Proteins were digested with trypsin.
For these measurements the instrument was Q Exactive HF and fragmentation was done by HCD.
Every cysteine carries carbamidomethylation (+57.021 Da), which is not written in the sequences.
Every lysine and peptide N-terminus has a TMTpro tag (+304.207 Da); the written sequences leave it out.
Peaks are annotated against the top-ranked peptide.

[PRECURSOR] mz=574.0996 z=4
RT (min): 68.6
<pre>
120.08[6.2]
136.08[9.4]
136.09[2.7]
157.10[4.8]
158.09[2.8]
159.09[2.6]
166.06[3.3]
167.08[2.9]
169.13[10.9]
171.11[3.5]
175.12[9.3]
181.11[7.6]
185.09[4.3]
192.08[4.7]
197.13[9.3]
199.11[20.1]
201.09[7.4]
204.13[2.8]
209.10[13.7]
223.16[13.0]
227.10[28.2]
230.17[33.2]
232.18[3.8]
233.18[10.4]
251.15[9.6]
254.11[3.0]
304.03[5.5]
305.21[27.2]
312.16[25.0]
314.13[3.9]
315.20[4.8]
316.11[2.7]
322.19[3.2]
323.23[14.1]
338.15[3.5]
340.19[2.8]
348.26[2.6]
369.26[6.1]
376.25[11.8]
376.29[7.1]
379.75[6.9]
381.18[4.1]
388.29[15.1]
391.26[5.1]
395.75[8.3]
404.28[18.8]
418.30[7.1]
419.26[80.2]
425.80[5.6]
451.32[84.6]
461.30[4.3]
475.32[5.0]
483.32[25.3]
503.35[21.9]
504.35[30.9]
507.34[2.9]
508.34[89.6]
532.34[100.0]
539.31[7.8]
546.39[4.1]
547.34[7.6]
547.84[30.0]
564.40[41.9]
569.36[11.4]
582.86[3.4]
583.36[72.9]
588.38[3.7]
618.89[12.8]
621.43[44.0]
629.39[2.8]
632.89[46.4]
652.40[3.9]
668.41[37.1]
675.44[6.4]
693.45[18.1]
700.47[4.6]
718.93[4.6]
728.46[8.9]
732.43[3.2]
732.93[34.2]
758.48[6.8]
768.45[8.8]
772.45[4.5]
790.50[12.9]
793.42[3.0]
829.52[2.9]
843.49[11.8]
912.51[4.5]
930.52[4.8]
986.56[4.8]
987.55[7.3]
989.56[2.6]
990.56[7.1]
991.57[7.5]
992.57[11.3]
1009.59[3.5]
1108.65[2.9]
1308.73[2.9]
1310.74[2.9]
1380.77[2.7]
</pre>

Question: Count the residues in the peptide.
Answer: The peptide is 13 residues long.

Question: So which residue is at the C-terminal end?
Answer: The residue is lysine (K).

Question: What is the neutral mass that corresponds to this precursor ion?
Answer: 2292.369 Da, obtained as 4 × (m/z − 1.00728).

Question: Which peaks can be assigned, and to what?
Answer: y(1) = 451.32; y(2) = 508.34; y(3) = 621.43; y(4) = 758.48; y(4)^2 = 379.75; y(5) = 829.52; b(1)^2 = 369.26; b(2)^2 = 425.80; b(3)^2 = 483.32; b(4)^2 = 547.84; b(5)^2 = 583.36; b(6)^2 = 632.89; b(7)^2 = 668.41; b(8)^2 = 732.93; b(9)^2 = 768.45; y(10)-H2O = 1310.74; int(DEA) = 316.11; int(AHL) = 322.19; int(EAH) = 338.15; whole tag = 305.21

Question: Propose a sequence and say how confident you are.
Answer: KLDEAVAEAHLGK
Estimated confidence: 99%

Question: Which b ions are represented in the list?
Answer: b1, b2, b3, b4, b5, b6, b7, b8 and b9.

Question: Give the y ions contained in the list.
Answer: y1, y2, y3, y4 and y5.

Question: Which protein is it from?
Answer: Adenosylhomocysteinase (Ahcy, P10760), residues 389 to 401; it is shared, with other genes numbering 1.

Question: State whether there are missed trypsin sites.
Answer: The count is 1, after K1.